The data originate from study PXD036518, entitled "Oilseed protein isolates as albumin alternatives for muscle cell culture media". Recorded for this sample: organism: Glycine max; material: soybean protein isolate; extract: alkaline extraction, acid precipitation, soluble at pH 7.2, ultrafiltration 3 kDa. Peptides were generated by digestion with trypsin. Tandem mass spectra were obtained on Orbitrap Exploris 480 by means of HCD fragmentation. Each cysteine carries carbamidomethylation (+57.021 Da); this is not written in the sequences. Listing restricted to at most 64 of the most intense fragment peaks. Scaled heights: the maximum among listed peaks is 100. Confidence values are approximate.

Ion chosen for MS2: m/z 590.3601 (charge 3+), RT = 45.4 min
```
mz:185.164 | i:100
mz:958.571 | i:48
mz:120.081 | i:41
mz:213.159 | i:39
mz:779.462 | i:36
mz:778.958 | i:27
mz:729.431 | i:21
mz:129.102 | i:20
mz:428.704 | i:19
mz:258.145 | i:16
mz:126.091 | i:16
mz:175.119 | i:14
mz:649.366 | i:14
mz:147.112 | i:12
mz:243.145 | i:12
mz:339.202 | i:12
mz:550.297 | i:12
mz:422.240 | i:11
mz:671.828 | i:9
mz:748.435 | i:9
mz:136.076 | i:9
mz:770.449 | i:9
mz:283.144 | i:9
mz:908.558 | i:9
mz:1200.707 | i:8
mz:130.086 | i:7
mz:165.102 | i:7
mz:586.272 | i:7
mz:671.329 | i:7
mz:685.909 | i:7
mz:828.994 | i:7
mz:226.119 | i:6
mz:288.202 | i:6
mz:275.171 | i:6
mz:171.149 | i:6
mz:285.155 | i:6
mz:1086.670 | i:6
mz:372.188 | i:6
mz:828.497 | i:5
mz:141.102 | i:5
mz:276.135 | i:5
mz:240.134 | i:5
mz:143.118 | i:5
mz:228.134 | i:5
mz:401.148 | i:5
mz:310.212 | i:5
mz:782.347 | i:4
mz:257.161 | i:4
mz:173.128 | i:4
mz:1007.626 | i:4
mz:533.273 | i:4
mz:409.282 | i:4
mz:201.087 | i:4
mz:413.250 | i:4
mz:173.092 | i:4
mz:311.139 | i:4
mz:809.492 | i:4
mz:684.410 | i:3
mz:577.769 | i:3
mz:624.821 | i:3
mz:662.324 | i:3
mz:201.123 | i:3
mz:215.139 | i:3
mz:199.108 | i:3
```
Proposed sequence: LVVSK(+42.01)NKPLVVQFQK
Confidence in the match: high
Lower-ranked matches: none found
Modifications: acetylation on K5
Formula: C83H141N21O21
Mass error: -1.5 ppm
Backbone bonds with an ion: 14 of 14
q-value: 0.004
Neutral mass: 1768.058 Da
Peak assignments:
147.112,y1
275.171,y2
422.240,y3
550.297,y4
649.366,y5
748.435,y6
958.571,y8
1086.670,y9
1200.707,y10
685.909,y11^2
729.431,y12^2
778.958,y13^2
828.497,y14^2
213.159,b2
908.558,b8
129.102,y1-18
130.086,y1-17
257.161,y2-18
258.145,y2-17
533.273,y4-17
770.449,y13-17^2
185.164,a2
228.134,internal VQ
243.145,internal NK
276.135,internal QF
285.155,internal K(+42.01)N
310.212,internal PLV
372.188,internal SK(+42.01)N
409.282,internal PLVV
413.250,internal K(+42.01)NK
684.410,internal PLVVQF
120.081,imm. F
126.091,imm. K(ac)-17
143.118,imm. K(ac)
779.462,y13^2+i
828.994,y14^2+i